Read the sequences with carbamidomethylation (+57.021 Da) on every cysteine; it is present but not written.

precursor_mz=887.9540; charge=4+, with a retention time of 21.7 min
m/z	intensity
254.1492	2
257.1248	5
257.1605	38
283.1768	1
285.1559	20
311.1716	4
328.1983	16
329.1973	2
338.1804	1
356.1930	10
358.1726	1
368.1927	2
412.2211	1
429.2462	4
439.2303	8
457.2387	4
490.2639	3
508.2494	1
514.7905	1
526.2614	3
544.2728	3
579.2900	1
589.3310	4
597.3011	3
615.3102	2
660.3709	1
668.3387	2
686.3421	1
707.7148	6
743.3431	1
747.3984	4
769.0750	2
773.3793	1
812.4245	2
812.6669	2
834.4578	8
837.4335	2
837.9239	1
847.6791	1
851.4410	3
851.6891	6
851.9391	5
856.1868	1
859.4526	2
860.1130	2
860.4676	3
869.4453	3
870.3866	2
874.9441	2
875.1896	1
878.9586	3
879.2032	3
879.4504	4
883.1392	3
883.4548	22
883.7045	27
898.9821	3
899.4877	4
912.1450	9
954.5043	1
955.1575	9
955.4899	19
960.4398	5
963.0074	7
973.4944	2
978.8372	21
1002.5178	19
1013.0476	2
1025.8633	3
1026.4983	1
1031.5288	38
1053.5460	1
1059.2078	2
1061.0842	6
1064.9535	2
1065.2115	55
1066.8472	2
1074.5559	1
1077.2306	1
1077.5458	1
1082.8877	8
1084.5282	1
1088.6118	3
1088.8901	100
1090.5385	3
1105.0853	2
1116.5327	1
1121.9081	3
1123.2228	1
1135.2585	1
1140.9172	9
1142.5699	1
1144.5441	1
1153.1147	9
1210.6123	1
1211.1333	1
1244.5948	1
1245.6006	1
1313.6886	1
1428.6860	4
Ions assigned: 490.2639 (y4+) | 589.3310 (y5+) | 660.3709 (y6+) | 747.3984 (y7+) | 514.7905 (y10++) | 1313.6886 (y13+) | 834.4578 (y16++) | 898.9821 (y17++) | 963.0074 (y18++) | 1061.0842 (y20++) | 707.7148 (y20+++) | 1153.1147 (y22++) | 769.0750 (y22+++) | 859.4526 (y24+++) | 883.1392 (y25+++) | 912.1450 (y26+++) | 955.1575 (y27+++) | 978.8372 (y28+++) | 1002.5178 (y29+++) | 1031.5288 (y30+++) | 1065.2115 (y31+++) | 1088.8901 (y32+++) | 1121.9081 (y33+++) | 1140.9172 (y34+++) | 285.1559 (b4+) | 356.1930 (b5+) | 457.2387 (b6+) | 544.2728 (b7+) | 615.3102 (b8+) | 686.3421 (b9+) | 1244.5948 (b14+) | 1428.6860 (b16+) | 1210.6123 (b25++) | 954.5043 (y18-NH3++) | 338.1804 (b5-H2O+) | 439.2303 (b6-H2O+) | 526.2614 (b7-H2O+) | 597.3011 (b8-H2O+) | 668.3387 (b9-H2O+) | 257.1605 (a4+) | 328.1983 (a5+) | 429.2462 (a6+) | 883.4548 (prec-H2O++++) | 883.7045 (prec-NH3++++) | 412.2211 (internal-SPVQ) | 899.4877 (y17++ isotope) | 955.4899 (y27+++ isotope) | 1245.6006 (b14+ isotope)
Proposed sequence: GAGVATSAAESARDPSPVQEPTRPSTPALSAVSVER (confident, 99%)
Modifications: none
Molecular formula: C148H246N46O55
Calculated monoisotopic mass: 3547.7867 Da
Precursor error: +0.1 ppm
Explained intensity: 82%
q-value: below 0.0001
Species: Myxococcus xanthus
Order taken from the database: G1-A2, R13-D14, P15-S16, P17-V18, P21-R23, P24-S25, P27-L29, S33-R36

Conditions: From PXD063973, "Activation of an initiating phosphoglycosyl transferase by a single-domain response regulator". Derived from Myxococcus xanthus DK 1622. Recorded for this sample: strain: DK1622 background; material: cells. The protein sample was treated with trypsin for digestion. Data were collected with HCD fragmentation on Orbitrap Exploris 480.